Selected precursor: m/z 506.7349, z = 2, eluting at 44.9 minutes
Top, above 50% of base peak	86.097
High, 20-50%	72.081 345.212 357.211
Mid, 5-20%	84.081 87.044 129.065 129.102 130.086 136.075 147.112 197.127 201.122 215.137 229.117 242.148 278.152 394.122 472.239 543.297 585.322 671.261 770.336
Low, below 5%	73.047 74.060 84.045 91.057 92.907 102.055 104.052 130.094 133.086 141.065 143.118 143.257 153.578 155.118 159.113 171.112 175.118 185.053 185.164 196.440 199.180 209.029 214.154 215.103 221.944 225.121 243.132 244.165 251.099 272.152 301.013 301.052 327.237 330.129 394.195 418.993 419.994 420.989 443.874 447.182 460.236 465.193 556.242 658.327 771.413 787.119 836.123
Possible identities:
* ELVDDYMK | secure
Calculated mass: 1011.4583 Da | Cleavages seen: 5 of 7 | Source protein: Putative Periplasmic chaperone Skp (NITMOv2_1689, A0A0K2GB62) | Residues: 123-130 | Organism: Nitrospira moscoviensis | Residues the ladder does not order: E1-L2, D5-Y6
Fragment matches:
* 72.081 = imm. V
* 84.045 = imm. E-H2O
* 84.081 = imm. K-NH3
* 86.097 = imm. L/I
* 102.055 = a1
* 104.052 = imm. M
* 129.102 = y1-H2O
* 130.086 = y1-NH3
* 136.075 = imm. Y
* 147.112 = y1
* 215.103 = internal VD
* 215.137 = a2
* 225.121 = b2-H2O
* 243.132 = b2
* 278.152 = y2
* 330.129 = internal VDD
* 394.122 = internal DDY
* 556.242 = y4
* 671.261 = y5
* 770.336 = y6

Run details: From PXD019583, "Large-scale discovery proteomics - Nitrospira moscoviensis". Species of origin: Nitrospira moscoviensis. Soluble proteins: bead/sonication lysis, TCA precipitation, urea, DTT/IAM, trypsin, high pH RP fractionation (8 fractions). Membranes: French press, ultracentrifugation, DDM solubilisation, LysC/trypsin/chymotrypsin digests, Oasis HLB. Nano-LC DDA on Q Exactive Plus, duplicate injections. Conditions of this sample: run type: fraction series; strain: M-1; genome: NZ_CP011801.1; material: cells; medium: NOB mineral salts medium with nitrite; setting: membrane bioreactor, steady state; extract: soluble protein fraction, high pH reversed-phase fractionated; fraction: high pH fraction 2. For digestion, trypsin was used.